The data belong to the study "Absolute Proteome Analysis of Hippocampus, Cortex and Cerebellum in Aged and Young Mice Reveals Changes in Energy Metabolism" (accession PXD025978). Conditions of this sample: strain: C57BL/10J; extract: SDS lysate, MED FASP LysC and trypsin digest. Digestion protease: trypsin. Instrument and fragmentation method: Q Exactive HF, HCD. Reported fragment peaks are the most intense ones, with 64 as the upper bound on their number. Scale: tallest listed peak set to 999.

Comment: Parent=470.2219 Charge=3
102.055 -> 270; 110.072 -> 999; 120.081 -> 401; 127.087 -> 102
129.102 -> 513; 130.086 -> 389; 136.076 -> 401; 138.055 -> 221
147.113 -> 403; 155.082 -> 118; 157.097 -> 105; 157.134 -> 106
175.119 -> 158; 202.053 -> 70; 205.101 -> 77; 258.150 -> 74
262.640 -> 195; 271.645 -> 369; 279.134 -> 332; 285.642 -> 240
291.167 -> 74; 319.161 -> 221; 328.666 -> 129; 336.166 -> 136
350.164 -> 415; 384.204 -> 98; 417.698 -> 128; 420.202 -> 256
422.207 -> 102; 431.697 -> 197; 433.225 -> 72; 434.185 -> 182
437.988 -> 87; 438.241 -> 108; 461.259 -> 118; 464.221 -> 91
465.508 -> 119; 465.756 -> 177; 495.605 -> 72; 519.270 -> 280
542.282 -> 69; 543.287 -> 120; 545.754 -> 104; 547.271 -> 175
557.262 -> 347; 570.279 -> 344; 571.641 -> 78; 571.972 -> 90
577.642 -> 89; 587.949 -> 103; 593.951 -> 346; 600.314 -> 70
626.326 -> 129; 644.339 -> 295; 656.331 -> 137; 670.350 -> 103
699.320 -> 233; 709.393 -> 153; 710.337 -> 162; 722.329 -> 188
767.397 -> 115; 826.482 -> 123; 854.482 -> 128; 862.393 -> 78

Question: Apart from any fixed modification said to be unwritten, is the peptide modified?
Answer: No, none.

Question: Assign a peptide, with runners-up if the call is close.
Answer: ERFHEYLDGDK
How sure: almost certain

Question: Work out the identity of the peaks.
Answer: 102.06 = a1, 110.07 = imm(H), 120.08 = imm(F), 129.10 = y1-H2O, 130.09 = y1-NH3, 136.08 = imm(Y), 147.11 = y1, 285.64 = b4²⁺, 319.16 = y3, 350.16 = b5²⁺, 431.70 = b6²⁺, 433.23 = b3, 434.19 = y4, 464.22 = prec-H2O³⁺, 542.28 = a4, 545.75 = b8²⁺, 547.27 = y5, 570.28 = b4, 699.32 = b5, 710.34 = y6, 862.39 = b6

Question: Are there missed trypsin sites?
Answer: n = 1; after R2.

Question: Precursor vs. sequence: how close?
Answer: The error is +1.4 ppm relative to the theoretical m/z of 470.2212.

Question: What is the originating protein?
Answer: tRNA-dihydrouridine(47) synthase [NAD(P)(+)]-like (Dus3l, Q91XI1), residues 35 to 45.

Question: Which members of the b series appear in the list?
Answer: b3, b4, b5, b6 and b8.